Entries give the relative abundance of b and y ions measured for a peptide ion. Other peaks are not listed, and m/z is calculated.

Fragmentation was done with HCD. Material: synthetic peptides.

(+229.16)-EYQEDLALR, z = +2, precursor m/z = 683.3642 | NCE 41
MZ=175.1190 | i=0.72 | assignment=y1
MZ=288.2030 | i=0.07 | assignment=y2
MZ=359.2128 | i=0.35 | assignment=b1
MZ=472.3242 | i=0.89 | assignment=y4
MZ=504.2614 | i=0.02 | assignment=y8++
MZ=522.2761 | i=0.24 | assignment=b2
MZ=587.3511 | i=0.15 | assignment=y5
MZ=650.3347 | i=0.24 | assignment=b3
MZ=716.3937 | i=0.06 | assignment=y6
MZ=779.3773 | i=0.13 | assignment=b4
MZ=844.4523 | i=0.06 | assignment=y7
MZ=894.4042 | i=1.00 | assignment=b5
MZ=1007.4883 | i=0.43 | assignment=b6
MZ=1078.5254 | i=0.16 | assignment=b7

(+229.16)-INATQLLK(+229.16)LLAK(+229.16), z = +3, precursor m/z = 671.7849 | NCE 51
MZ=343.2543 | i=1.00 | assignment=b1
MZ=376.2757 | i=0.91 | assignment=y1
MZ=447.3128 | i=0.72 | assignment=y2
MZ=457.2972 | i=1.00 | assignment=b2
MZ=515.8730 | i=0.04 | assignment=y5++
MZ=528.3343 | i=0.53 | assignment=b3
MZ=560.3969 | i=0.48 | assignment=y3
MZ=572.4151 | i=0.03 | assignment=y6++
MZ=629.3820 | i=0.49 | assignment=b4
MZ=670.9370 | i=0.12 | assignment=b8++
MZ=673.4810 | i=0.30 | assignment=y4
MZ=727.4789 | i=0.04 | assignment=b9++
MZ=757.4406 | i=0.72 | assignment=b5
MZ=870.5247 | i=0.35 | assignment=b6
MZ=983.6087 | i=0.18 | assignment=b7
MZ=1030.7389 | i=0.04 | assignment=y5

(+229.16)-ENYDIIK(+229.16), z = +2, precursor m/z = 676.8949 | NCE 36
MZ=359.2128 | i=0.31 | assignment=b1
MZ=376.2757 | i=0.56 | assignment=y1
MZ=473.2557 | i=0.20 | assignment=b2
MZ=489.3598 | i=0.32 | assignment=y2
MZ=602.4438 | i=0.57 | assignment=y3
MZ=636.3190 | i=0.12 | assignment=b3
MZ=717.4708 | i=0.19 | assignment=y4
MZ=751.3460 | i=1.00 | assignment=b4
MZ=864.4301 | i=0.39 | assignment=b5
MZ=880.5341 | i=0.12 | assignment=y5
MZ=977.5141 | i=0.30 | assignment=b6
MZ=994.5771 | i=0.21 | assignment=y6

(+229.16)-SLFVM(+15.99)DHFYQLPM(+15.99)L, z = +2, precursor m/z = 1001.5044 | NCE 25
MZ=279.1373 | i=0.03 | assignment=y2
MZ=376.1901 | i=1.00 | assignment=y3
MZ=430.2863 | i=0.01 | assignment=b2
MZ=489.2741 | i=0.12 | assignment=y4
MZ=538.2758 | i=0.03 | assignment=b7++
MZ=577.3547 | i=0.02 | assignment=b3
MZ=611.8101 | i=0.06 | assignment=b8++
MZ=617.3327 | i=0.02 | assignment=y5
MZ=676.4232 | i=0.01 | assignment=b4
MZ=693.3417 | i=0.10 | assignment=b9++
MZ=757.3710 | i=0.59 | assignment=b10++
MZ=780.3961 | i=0.02 | assignment=y6
MZ=813.9130 | i=0.71 | assignment=b11++
MZ=862.4394 | i=0.03 | assignment=b12++
MZ=927.4645 | i=0.01 | assignment=y7
MZ=935.9571 | i=0.13 | assignment=b13++
MZ=938.4855 | i=0.05 | assignment=b6
MZ=1075.5444 | i=0.04 | assignment=b7
MZ=1222.6128 | i=0.06 | assignment=b8
MZ=1385.6761 | i=0.06 | assignment=b9
MZ=1513.7347 | i=0.10 | assignment=b10
MZ=1626.8187 | i=0.23 | assignment=b11